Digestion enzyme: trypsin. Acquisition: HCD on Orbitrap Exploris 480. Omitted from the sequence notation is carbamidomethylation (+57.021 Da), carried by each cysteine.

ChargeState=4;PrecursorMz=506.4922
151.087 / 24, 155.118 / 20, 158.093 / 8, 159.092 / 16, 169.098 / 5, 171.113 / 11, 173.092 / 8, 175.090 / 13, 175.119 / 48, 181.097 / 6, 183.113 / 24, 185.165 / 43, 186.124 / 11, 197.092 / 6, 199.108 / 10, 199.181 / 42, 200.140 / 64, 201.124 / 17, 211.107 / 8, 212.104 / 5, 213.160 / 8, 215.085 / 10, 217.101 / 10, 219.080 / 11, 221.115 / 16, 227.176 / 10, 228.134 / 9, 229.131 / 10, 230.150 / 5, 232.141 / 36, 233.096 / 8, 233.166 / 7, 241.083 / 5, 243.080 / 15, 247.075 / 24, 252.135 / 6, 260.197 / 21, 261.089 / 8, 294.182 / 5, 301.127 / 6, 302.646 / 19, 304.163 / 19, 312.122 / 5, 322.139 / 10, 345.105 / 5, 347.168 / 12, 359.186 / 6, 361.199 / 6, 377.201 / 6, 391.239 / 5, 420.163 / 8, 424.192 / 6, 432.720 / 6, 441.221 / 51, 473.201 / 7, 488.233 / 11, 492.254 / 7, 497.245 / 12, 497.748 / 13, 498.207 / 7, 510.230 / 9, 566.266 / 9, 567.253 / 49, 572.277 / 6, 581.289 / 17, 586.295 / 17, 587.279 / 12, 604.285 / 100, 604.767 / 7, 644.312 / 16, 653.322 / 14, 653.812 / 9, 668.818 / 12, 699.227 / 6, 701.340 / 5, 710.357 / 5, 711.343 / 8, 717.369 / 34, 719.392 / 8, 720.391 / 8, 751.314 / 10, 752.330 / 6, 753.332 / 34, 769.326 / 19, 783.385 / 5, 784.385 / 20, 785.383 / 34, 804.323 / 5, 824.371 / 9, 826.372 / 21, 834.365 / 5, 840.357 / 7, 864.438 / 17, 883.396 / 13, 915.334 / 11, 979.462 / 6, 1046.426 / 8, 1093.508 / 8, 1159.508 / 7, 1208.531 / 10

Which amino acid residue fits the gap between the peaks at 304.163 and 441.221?
Subtraction gives 137.058, which matches the residue mass of histidine (H) (137.059).

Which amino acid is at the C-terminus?
R = arginine.

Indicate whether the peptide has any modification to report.
No reportable modification.

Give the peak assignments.
y1 +R at 175.119, y2 +E at 304.163, y3 +H at 441.221, y3^2 at 221.115, y4 +Y at 604.285, y4^2 at 302.646, y5 +I at 717.369, y5^2 at 359.186, y6 +F at 864.438, y6^2 at 432.720, y7 +D at 979.462, y8 +N at 1093.508, y9 +D at 1208.531, y9^2 at 604.767, y10^2 +K at 668.818, b2 +NL at 228.134, b10 at 1159.508, y1-NH3 at 158.093, y3-NH3 at 424.192, b2-NH3 at 211.107, a2 at 200.140, DND internal at 345.105, KDND internal at 473.201

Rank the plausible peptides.
NLQEAMKDNDFIYHER
Probability: 90%
Alternative assignments: none

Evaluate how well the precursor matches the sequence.
Calculated m/z 506.4889 implies an error of +6.5 ppm.

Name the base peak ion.
Peak m/z 604.285 -> y4: the last 4 residues (YHER), charge 1+.